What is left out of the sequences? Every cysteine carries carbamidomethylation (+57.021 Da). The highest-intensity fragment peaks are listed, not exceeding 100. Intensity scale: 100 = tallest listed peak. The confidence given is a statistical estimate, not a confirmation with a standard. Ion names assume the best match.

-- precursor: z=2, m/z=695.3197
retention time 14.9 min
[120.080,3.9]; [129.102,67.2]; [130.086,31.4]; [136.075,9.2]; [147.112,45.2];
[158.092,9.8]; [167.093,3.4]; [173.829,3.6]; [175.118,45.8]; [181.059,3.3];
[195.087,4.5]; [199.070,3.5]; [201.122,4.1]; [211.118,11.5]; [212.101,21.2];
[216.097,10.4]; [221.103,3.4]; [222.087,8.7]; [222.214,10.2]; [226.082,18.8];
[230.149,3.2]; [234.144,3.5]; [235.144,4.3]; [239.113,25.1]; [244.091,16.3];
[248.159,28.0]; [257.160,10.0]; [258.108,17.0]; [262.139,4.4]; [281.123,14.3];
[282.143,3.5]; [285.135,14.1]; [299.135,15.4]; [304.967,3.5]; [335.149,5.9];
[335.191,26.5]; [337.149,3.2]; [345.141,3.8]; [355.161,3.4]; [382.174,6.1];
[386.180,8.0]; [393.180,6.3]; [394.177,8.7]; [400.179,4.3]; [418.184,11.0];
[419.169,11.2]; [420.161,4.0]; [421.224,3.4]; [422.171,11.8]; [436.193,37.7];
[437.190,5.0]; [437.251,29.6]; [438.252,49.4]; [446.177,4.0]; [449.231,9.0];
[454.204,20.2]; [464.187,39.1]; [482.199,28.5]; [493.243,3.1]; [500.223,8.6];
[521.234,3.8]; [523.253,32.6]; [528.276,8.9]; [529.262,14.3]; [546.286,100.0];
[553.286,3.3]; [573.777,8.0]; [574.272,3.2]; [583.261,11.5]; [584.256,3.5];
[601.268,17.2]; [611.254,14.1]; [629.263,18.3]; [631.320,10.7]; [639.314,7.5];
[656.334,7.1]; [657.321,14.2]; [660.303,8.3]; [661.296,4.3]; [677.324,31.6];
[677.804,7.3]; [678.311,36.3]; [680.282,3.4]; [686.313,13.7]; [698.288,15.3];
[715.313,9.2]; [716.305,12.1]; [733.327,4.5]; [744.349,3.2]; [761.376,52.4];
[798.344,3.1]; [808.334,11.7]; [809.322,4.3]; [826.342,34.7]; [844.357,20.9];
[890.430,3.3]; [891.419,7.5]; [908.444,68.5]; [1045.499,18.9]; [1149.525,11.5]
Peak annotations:
147.112,y1
248.159,y2
335.191,y3
449.231,y4
546.286,y5
761.376,y7
908.444,y8
1045.499,y9
523.253,y9++
573.777,y10++
244.091,b2
345.141,b3
482.199,b4
629.263,b5
716.305,b6
844.357,b7
129.102,y1-H2O
130.086,y1-NH3
230.149,y2-H2O
528.276,y5-H2O
529.262,y5-NH3
656.334,y6-H2O
657.321,y6-NH3
744.349,y7-NH3
890.430,y8-H2O
891.419,y8-NH3
226.082,b2-H2O
464.187,b4-H2O
611.254,b5-H2O
698.288,b6-H2O
826.342,b7-H2O
216.097,a2
454.204,a4
601.268,a5
686.313,p-H2O++
211.118,TH-CO internal
212.101,PN internal
221.103,TH-H2O internal
239.113,TH internal
281.123,PNS-H2O internal
285.135,HF internal
299.135,PNS internal
386.180,THF internal
400.179,PNST internal
500.223,NTHF internal
120.080,Imm-F
Assignment: ENTHFSQPNSTK
Confidence: secure, 99%
Close rivals: none close
Modified residues: none
Calculated monoisotopic mass: 1388.6321 Da
Error: -5.2 ppm
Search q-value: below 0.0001
Protein match: Fragile X messenger ribonucleoprotein 1 (Fmr1, P35922)
Location: 360-371
Species: Mus musculus
Residues the ladder does not order: E1-N2

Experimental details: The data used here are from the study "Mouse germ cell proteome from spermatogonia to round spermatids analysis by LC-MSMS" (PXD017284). The sample was prepared from Mus musculus. Lysis in urea/thiourea/SDS buffer, DTT reduction, IAM alkylation, trypsin digestion; high-pH reversed-phase fractionation into five fractions; Ultimate 3000 nanoLC with Q Exactive HF data-dependent MS/MS. Digestion was done with trypsin. For these measurements the instrument was Q Exactive HF and fragmentation was done by HCD.